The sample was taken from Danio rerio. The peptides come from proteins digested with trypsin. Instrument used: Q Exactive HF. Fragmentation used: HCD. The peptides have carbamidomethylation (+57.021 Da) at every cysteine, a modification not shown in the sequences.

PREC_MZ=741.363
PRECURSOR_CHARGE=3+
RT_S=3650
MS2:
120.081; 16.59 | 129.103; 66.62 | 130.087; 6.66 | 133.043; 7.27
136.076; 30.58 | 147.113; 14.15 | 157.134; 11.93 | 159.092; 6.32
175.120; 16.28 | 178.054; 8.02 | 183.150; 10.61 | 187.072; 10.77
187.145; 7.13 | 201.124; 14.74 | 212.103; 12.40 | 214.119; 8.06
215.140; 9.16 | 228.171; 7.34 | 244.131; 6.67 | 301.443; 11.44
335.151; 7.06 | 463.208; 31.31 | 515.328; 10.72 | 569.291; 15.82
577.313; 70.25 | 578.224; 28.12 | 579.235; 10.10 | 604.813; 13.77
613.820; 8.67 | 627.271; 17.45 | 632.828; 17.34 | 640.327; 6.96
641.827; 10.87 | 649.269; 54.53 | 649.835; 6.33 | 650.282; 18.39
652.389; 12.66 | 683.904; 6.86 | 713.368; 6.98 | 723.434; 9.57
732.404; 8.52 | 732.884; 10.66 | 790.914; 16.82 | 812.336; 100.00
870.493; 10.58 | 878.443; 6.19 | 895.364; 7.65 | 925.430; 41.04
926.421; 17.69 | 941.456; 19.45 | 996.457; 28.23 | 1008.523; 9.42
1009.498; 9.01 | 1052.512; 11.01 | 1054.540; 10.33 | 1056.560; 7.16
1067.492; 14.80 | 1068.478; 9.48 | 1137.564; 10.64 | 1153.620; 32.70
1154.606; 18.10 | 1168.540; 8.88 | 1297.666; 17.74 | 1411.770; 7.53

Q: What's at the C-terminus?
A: Arginine (R).

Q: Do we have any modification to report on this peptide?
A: No, none to report.

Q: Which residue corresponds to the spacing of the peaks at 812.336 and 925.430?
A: For a gap of 113.094, the match is leucine or isoleucine (L/I), with residue mass 113.084.

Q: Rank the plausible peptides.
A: {"KVPEGAETEITAALYADQCR": "99%"}

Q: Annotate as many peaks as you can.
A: [(812.336, "y6"), (649.269, "y5"), (925.430, "y7"), (463.208, "y3"), (136.076, "imm Y"), (996.457, "y8"), (941.456, "b9"), (1297.666, "b13"), (175.120, "y1"), (569.291, "b11-H2O^2+"), (1067.492, "y9"), (604.813, "b12-H2O^2+"), (187.072, "int(EG)"), (1054.540, "b10"), (215.140, "int(IT)"), (1168.540, "y10"), (613.820, "b12^2+"), (228.171, "b2"), (133.043, "imm C(cam)"), (187.145, "int(IT-CO)"), (335.151, "y2"), (640.327, "b13-H2O^2+"), (244.131, "int(TAA)")]

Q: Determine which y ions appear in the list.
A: y1, y2, y3, y5, y6, y7, y8, y9 and y10.

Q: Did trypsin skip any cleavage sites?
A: The number of missed sites is 1: after K1.

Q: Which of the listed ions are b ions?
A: b2, b9, b10, b12 and b13.